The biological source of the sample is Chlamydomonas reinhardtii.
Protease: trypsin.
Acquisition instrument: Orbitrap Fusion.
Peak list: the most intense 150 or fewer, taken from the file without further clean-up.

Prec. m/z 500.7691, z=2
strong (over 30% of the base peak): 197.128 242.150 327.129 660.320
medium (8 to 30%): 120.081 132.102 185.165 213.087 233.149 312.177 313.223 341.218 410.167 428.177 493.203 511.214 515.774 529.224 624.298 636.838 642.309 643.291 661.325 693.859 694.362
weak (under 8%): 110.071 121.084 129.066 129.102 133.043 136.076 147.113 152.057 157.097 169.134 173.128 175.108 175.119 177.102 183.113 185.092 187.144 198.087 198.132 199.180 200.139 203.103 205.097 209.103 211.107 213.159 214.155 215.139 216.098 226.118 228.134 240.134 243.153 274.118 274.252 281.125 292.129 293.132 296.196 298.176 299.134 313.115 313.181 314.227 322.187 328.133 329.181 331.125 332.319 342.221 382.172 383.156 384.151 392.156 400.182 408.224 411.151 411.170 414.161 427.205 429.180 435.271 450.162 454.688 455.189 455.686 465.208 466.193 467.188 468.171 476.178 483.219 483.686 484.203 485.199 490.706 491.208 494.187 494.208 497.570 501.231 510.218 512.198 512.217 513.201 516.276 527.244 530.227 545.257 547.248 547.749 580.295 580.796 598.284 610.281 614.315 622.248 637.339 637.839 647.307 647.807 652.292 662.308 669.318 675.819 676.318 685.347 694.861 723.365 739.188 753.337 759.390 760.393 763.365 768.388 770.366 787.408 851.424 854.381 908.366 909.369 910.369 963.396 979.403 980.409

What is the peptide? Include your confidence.
1. GALVPDNTTI (0.99)

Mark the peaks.
129.066 b(2) | 132.102 y(1) | 214.155 a(3) | 215.139 y(2)-H2O | 233.149 y(2) | 242.150 b(3) | 243.153 b(3) 13C | 313.115 internal DNT-H2O | 313.223 a(4) | 314.227 a(4) 13C | 327.129 internal PDN | 328.133 internal PDN 13C | 331.125 internal DNT | 341.218 b(4) | 342.221 b(4) 13C | 428.177 internal PDNT | 429.180 internal PDNT 13C | 529.224 internal PDNTT | 530.227 internal PDNTT 13C | 545.257 y(5)-H2O | 642.309 y(6)-H2O | 643.291 y(6)-NH3 | 660.320 y(6) | 661.325 y(6) 13C | 759.390 y(7) | 760.393 y(7) 13C | 768.388 b(8) | 851.424 b(9)-H2O

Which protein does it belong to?
Glucose-1-phosphate adenylyltransferase (CHLRE_13g567950v5, A0A2K3CZF3), residues 503 to 512.

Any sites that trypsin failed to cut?
None.

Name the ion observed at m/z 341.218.
At m/z 341.218 the ion is b(4), which denotes the first 4 residues (GALV), charge 1+.

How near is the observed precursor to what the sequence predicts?
Since the calculated m/z is 500.7691, the error works out to 0.0 ppm.